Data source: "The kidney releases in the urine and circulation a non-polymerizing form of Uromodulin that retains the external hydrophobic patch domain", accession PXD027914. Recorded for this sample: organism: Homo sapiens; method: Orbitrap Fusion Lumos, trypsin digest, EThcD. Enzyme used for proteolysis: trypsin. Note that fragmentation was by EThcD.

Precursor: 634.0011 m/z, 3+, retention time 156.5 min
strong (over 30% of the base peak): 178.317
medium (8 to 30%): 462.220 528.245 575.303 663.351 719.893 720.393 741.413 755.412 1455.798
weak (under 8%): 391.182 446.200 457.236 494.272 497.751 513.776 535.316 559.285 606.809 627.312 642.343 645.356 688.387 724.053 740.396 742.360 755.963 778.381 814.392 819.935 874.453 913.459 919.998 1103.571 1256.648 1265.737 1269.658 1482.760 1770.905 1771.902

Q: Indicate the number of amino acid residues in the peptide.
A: Its length is 18 residues.

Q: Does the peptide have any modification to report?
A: No, nothing to report.

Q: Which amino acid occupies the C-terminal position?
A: Lysine [K].

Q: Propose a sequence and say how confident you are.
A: IADQISDAVLDAIIAEDK
Confidence: 99%

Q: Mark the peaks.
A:
391.182  y3
446.200  z4
462.220  y4
494.272  y9²⁺
559.285  z5
575.303  y5
645.356  c6
688.387  y6
741.413  y7-H2O
814.392  b8
874.453  y8
913.459  b9
1256.648  z12
1455.798  c14
1770.905  c17
1771.902  z17+H